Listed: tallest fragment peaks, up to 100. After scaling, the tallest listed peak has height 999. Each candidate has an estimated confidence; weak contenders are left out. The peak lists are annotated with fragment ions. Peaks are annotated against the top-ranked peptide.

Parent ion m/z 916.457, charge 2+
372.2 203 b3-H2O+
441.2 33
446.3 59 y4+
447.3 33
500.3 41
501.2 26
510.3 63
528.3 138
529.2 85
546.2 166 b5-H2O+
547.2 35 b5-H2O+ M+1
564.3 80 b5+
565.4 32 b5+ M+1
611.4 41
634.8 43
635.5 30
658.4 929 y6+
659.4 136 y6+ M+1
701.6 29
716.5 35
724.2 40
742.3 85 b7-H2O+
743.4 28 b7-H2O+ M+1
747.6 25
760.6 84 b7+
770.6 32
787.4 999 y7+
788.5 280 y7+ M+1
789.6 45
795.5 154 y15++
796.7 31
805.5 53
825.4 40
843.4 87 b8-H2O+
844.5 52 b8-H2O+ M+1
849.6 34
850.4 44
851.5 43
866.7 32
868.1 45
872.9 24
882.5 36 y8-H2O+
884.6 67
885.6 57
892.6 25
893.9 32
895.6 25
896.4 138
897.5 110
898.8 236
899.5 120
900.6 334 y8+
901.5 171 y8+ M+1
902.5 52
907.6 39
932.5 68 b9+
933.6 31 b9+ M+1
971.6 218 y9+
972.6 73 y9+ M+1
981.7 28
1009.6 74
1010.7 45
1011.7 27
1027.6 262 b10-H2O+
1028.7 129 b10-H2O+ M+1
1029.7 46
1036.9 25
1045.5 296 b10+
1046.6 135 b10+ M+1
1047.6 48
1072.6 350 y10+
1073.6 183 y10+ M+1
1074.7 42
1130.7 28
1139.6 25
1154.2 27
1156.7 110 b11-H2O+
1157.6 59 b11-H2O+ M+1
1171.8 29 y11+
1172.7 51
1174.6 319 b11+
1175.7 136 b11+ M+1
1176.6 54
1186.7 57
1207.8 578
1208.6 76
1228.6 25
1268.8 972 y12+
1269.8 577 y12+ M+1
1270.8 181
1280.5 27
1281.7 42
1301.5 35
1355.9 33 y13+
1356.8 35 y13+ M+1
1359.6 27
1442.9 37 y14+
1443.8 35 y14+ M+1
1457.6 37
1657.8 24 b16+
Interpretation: EIM[Oxidation]SSPVTAIEPDASIR
Assignment confidence: 0.99
Modifications: oxidation on M3 | Matched intensity: 69% | Bonds covered: 12 of 16 | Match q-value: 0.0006 | Precursor neutral mass: 1830.899 Da | Order taken from the database: E1-I2, P12-D13, A14-I16

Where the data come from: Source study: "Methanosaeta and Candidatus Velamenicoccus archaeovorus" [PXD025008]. The sample: run type: fraction series; organism: Methanosaeta and Candidatus Velamenicoccus archaeovorus (enrichment culture); material: cells; medium: methanogenic medium with limonene as carbon source; fraction: gel slice 10. The digestion used trypsin. These are CID spectra acquired on LTQ Orbitrap Velos. Fragment masses are of low resolution, good to about 0.5 m/z.